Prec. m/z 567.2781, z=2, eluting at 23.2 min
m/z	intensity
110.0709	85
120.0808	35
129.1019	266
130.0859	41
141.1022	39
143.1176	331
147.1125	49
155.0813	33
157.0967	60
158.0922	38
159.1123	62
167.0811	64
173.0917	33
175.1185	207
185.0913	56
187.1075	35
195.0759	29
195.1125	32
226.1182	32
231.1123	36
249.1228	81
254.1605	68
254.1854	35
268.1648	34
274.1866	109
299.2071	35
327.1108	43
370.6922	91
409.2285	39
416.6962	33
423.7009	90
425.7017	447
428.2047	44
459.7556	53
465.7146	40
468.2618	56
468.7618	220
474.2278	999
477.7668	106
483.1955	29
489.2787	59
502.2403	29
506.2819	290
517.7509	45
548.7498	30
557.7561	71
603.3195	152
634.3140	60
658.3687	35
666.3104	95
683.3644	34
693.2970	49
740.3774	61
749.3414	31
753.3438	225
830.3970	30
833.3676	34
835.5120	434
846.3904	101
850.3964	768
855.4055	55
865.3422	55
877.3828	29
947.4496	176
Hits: {"VSPPSC[+57.0215]PPHR": "high"}
Mods: carbamidomethylation on C6
Mass error: -2.7 ppm
Backbone bonds with an ion: 7 of 9
Precursor neutral mass: 1132.542 Da
Annotated peaks: 110.0709 H immonium; 157.0967 int. SP-CO; 158.0922 y1-NH3; 159.1123 a2; 167.0811 int. SP-H2O; 175.1185 y1; 185.0913 int. SP; 187.1075 b2; 195.1125 int. PP; 409.2285 y3; 416.6962 y7-H2O++; 425.7017 y7++; 465.7146 y8-NH3++; 474.2278 y8++; 506.2819 y4; 666.3104 y5; 753.3438 y6; 833.3676 y7-NH3; 850.3964 y7; 947.4496 y8

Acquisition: Species of origin: Homo sapiens. The sample: clinical group: histologically normal; time: adult; material: platelets; extract: SDS-PAGE gel protein fractionation; method: gel fractionation, LTQ Orbitrap Elite; fraction: 05. Proteolytic enzyme: trypsin. Fragmentation type: HCD.